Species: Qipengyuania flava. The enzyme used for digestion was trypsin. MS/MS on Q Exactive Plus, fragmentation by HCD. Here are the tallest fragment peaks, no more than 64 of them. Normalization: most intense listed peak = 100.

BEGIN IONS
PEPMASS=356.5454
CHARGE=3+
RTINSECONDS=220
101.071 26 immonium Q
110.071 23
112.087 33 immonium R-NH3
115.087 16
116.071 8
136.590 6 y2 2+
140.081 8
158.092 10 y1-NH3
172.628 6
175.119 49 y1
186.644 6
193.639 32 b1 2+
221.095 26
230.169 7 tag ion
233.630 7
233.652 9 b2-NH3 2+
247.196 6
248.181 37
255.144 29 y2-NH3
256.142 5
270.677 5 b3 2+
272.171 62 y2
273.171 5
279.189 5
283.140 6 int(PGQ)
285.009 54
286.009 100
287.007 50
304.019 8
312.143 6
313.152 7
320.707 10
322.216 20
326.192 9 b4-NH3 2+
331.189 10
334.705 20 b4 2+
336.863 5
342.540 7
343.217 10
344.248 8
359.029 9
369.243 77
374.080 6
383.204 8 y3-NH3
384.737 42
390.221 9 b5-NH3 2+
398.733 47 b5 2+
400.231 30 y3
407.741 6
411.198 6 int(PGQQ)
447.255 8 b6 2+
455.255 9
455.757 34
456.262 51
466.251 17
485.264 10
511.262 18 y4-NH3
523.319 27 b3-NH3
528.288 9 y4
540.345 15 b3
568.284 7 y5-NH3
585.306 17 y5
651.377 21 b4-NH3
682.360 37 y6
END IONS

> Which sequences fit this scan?
* (+229.16)-RPGQQPR - very strong, 99%

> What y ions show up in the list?
y1, y2, y3, y4, y5 and y6.